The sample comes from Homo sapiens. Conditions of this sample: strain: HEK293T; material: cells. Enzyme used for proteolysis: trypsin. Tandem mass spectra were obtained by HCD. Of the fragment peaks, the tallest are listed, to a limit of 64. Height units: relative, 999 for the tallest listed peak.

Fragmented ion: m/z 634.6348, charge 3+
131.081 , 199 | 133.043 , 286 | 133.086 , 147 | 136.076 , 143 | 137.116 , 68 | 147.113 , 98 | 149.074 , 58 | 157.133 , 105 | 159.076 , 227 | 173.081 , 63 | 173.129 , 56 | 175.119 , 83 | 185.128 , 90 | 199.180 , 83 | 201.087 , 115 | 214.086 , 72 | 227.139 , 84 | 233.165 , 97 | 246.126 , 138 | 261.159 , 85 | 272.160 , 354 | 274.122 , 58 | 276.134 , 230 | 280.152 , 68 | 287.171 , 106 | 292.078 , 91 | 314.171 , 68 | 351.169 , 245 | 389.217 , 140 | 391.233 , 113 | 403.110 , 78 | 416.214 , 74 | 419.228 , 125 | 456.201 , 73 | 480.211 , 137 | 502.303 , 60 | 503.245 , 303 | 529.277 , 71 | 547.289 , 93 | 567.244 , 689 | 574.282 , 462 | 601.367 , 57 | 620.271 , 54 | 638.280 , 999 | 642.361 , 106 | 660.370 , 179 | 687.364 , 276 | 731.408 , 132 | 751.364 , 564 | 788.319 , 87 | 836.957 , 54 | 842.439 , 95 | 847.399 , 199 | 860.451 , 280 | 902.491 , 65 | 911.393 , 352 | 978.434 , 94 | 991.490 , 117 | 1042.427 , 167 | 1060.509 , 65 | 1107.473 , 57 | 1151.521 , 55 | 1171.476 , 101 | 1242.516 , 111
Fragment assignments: 147.113 -> y1 +K, 351.169 -> y3 +GM[Oxidation], 480.211 -> y4 +E, 567.244 -> y5 +S, 638.280 -> y6 +A, 751.364 -> y7 +L, 911.393 -> y8 +C[Carbamidomethyl], 456.201 -> y8^2, 1042.427 -> y9 +M, 1171.476 -> y10 +E, 1242.516 -> y11 +A, 159.076 -> b2 +SA, 272.160 -> b3 +L, 419.228 -> b4 +F, 547.289 -> b5 +Q, 660.370 -> b6 +L, 731.408 -> b7 +A, 860.451 -> b8 +E, 991.490 -> b9 +M, 1151.521 -> b10 +C[Carbamidomethyl], 287.171 -> y3-64, 416.214 -> y4-64, 503.245 -> y5-64, 574.282 -> y6-64, 620.271 -> y6-18, 687.364 -> y7-64, 847.399 -> y8-64, 978.434 -> y9-64, 1107.473 -> y10-64, 529.277 -> b5-18, 642.361 -> b6-18, 842.439 -> b8-18, 131.081 -> a2, 391.233 -> a4, 157.133 -> internal AL-28, 185.128 -> internal AL, 201.087 -> internal AE, 233.165 -> internal LF-28, 246.126 -> internal C[Carbamidomethyl]L-28, 261.159 -> internal LF, 274.122 -> internal C[Carbamidomethyl]L, 276.134 -> internal FQ, 292.078 -> internal MC[Carbamidomethyl], 314.171 -> internal LAE, 389.217 -> internal LFQ, 502.303 -> internal LFQL, 133.043 -> C(cam) immonium
Hits:
  SALFQLAEMC[Carbamidomethyl]LASEGM[Oxidation]K, secure, 99%
Molecular formula: C80H132N20O27S3; Calculated monoisotopic mass: 1900.8733 Da; Precursor mass error: +4.9 ppm; Bond coverage: 14 of 16; Taxon: Homo sapiens; Measured neutral mass: 1900.883 Da